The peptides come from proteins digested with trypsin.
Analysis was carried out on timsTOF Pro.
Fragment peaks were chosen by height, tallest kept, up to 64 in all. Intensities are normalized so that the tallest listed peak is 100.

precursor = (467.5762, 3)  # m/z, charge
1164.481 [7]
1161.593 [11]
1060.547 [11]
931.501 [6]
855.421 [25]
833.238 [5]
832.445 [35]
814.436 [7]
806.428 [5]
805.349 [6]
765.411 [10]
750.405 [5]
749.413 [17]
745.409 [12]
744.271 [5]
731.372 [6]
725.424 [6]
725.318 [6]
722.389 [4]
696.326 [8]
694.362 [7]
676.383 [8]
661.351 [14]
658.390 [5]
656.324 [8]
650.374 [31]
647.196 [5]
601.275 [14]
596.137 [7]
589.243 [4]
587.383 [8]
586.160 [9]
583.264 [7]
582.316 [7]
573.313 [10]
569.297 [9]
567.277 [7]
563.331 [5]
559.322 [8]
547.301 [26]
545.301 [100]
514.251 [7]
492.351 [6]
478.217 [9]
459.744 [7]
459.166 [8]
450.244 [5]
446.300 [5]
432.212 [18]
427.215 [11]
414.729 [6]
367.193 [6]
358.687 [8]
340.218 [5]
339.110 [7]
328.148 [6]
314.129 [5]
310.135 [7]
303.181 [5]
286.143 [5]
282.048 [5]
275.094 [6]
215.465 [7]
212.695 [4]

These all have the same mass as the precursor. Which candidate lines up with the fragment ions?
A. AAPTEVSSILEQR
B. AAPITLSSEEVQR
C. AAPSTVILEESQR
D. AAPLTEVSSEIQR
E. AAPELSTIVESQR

A
Tally of matched b and y ions: 10 for A, 2 for B, 2 for C, 3 for D and 4 for E.

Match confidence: very high, 99%
Peak identities: 303.181 -> y2, 310.135 -> PTE-H2O internal, 328.148 -> PTE internal, 427.215 -> PTEV internal, 432.212 -> y3, 514.251 -> PTEVS internal, 545.301 -> y4, 569.297 -> b6, 601.275 -> PTEVSS internal, 656.324 -> b7, 658.390 -> y5, 745.409 -> y6, 814.436 -> y7-H2O, 832.445 -> y7, 931.501 -> y8, 1060.547 -> y9, 1161.593 -> y10